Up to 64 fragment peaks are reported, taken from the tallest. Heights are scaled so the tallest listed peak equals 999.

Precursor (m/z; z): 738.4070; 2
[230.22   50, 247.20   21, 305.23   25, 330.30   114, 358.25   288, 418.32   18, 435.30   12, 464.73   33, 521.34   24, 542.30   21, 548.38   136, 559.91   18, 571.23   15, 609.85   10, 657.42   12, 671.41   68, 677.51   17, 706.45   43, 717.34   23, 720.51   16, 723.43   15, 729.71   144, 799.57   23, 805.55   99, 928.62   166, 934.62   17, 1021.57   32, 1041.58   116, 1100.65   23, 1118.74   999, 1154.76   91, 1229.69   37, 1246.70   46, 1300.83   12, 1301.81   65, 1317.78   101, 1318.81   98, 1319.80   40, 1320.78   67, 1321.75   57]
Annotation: 435.30 y3 +LFR, 548.38 y4 +L, 677.51 y5 +E, 805.55 y6 +Q, 1021.57 y8 +SE, 1118.74 y9 +P, 358.25 b1 +[TMT6plex]-Q, 542.30 b3 +PS, 671.41 b4 +E, 799.57 b5 +Q, 928.62 b6 +E, 1041.58 b7 +L, 1154.76 b8 +L, 1301.81 b9 +F, 305.23 y2-NH3, 418.32 y3-NH3, 1100.65 y9-H2O, 330.30 a1, 729.71 prec-H2O++
Possible sequences: {"[TMT6plex]-QPSEQELLFR": 0.99}
Mods: a TMT 6/10/11-plex tag on the N-terminus | Bonds covered: 9 of 9 | Protein: Histone deacetylase 4 (HDAC4, P56524) | Location: 582-591 | Precursor neutral mass: 1474.799 Da

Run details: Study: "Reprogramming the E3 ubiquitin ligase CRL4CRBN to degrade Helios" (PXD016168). Species of origin: Homo sapiens. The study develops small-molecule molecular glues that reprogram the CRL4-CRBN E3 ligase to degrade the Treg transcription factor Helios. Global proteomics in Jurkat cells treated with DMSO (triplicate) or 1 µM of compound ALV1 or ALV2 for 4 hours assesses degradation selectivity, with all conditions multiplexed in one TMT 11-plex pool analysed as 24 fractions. Sample details: run type: fraction series; strain: Jurkat; material: cells; health: T-cell acute lymphoblastic leukemia cell line; time: 4 hours; tmt channels: vehicle (DMSO) x3, ALV1 1 µM, ALV2 1 µM; fraction: 19. Proteolysis: trypsin. Mass spectrometer Orbitrap Fusion Lumos, fragmentation CID. Fragment m/z values are accurate only to about 0.5.